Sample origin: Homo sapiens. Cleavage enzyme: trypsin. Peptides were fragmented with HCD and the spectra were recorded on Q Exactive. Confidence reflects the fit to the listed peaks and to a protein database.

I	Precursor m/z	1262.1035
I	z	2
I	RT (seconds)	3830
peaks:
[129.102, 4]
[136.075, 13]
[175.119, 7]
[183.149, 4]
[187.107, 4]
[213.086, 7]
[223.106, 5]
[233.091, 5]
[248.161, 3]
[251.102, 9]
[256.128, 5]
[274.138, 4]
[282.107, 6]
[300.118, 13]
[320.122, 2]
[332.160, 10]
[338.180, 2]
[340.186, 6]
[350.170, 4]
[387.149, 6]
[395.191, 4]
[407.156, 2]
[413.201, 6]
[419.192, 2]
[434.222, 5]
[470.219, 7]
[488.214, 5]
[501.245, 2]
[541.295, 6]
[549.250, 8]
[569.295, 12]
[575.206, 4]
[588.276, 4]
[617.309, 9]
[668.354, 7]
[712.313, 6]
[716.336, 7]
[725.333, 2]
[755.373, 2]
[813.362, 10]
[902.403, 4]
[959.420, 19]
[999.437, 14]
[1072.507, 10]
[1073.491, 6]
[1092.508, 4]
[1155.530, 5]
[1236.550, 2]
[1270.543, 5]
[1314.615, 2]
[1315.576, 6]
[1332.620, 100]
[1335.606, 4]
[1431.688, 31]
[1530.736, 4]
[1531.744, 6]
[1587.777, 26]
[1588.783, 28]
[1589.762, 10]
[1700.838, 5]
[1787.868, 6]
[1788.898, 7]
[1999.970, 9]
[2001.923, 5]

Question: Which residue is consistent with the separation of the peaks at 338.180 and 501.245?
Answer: Difference 163.065, in line with tyrosine (Y) (residue mass 163.063).

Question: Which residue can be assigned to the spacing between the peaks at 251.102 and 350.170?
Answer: The separation is 99.068, consistent with valine (V) at residue mass 99.068.

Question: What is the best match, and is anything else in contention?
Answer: YSVSSPN[+0.9840]SLGVVPYLGGEQSYYR
P(correct): 0.95

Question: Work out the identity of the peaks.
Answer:
m/z 175.12: y(1)
m/z 338.18: y(2)
m/z 501.25: y(3)
m/z 588.28: y(4)
m/z 716.34: y(5)
m/z 902.40: y(7)
m/z 959.42: y(8)
m/z 1072.51: y(9)
m/z 1332.62: y(11)
m/z 1431.69: y(12)
m/z 1587.78: y(14)
m/z 1999.97: y(18)
m/z 251.10: b(2)
m/z 350.17: b(3)
m/z 1092.51: b(11)
m/z 1314.62: y(11)-H2O
m/z 233.09: b(2)-H2O
m/z 332.16: b(3)-H2O
m/z 419.19: b(4)-H2O
m/z 223.11: a(2)
m/z 187.11: int SV
m/z 213.09: int PN[+0.9840]
m/z 256.13: int SVS-H2O
m/z 274.14: int SVS
m/z 282.11: int SPN[+0.9840]-H2O
m/z 300.12: int SPN[+0.9840]
m/z 387.15: int SSPN[+0.9840]
m/z 413.20: int PN[+0.9840]SL
m/z 569.30: int PN[+0.9840]SLGV
m/z 136.08: Imm-Y
m/z 1588.78: y(14) 13C

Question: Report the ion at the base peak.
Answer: The signal at m/z 1332.620 is annotated y(11): the last 11 residues (PYLGGEQSYYR), charge 1+.

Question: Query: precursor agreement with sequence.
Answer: The theoretical value, m/z 1262.1055, yields a relative error of -1.6 ppm.

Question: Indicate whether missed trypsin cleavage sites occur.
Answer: It has none.